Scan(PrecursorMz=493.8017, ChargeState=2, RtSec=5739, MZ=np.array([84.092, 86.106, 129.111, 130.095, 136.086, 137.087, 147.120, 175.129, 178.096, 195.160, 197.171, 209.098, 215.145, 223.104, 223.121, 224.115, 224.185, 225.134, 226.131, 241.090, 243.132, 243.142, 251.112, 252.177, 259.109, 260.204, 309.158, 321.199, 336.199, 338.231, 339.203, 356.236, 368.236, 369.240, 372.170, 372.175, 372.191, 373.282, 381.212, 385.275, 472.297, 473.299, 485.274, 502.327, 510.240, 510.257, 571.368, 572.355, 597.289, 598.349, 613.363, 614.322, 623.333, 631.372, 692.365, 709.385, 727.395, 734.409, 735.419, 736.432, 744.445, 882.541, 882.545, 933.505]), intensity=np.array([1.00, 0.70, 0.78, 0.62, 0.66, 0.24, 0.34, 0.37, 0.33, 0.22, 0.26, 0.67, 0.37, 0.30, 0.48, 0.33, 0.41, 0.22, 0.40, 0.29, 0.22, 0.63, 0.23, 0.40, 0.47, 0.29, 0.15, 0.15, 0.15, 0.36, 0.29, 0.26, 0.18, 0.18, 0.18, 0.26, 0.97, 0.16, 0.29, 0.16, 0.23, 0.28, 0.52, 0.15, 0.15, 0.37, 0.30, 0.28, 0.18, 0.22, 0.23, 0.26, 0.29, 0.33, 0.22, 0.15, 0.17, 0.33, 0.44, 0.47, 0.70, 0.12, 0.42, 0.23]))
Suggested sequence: NKLEEILK
Confidence: 0.99
Precursor mass error: +8.2 ppm
Intensity explained: 25%
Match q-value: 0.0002
Residues whose order the peaks leave open: N1-K2, L7-K8
Identified fragments: 744.445 is y6; 243.142 is b2; 485.274 is b4; 215.145 is a2; 338.231 is b3-H2O; 631.372 is y5; 260.204 is y2; 339.203 is b3-NH3; 372.175 is internal LEE; 356.236 is b3; 614.322 is b5; 613.363 is y5-H2O; 225.134 is b2-H2O; 597.289 is b5-NH3; 727.395 is b6; 373.282 is y3; 502.327 is y4; 709.385 is b6-H2O

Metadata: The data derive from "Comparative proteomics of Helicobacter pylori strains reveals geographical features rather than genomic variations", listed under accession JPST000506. The sample: organism: Helicobacter pylori. Protease: trypsin.